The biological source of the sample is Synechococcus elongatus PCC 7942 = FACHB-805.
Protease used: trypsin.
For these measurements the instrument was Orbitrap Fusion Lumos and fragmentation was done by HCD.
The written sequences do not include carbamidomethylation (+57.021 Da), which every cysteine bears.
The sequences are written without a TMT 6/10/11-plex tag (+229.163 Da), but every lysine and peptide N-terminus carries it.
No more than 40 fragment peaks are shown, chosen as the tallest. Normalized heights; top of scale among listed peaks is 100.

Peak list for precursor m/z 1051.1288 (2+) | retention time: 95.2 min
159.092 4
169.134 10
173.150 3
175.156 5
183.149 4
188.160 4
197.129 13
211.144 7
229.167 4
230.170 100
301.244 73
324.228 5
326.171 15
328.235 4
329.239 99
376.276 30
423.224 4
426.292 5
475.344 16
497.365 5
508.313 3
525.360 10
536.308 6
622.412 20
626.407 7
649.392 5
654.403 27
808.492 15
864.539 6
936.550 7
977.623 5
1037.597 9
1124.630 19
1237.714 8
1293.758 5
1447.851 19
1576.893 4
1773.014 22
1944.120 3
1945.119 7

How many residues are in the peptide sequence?
It has 14 residues.

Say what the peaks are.
imm. W: 159.092
int. PV-CO: 169.134
int. PL-CO: 183.149
int. PV: 197.129
int. PL: 211.144
tag ion: 230.170
a1: 301.244
int. PLL: 324.228
int. PVE: 326.171
b1: 329.239
y1: 376.276
int. PVEP: 423.224
b2: 426.292
y2: 475.344
a3: 497.365
b3: 525.360
int. PVEPL: 536.308
y3: 622.412
a4: 626.407
int. PVEPLL: 649.392
b4: 654.403
y4: 808.492
b6: 864.539
y5: 936.550
b7: 977.623
y6: 1037.597
y7: 1124.630
y8: 1237.714
b10: 1293.758
y10: 1447.851
y11: 1576.893
y13: 1773.014

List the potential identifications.
VPVEPLLSTQWFVK, 0.99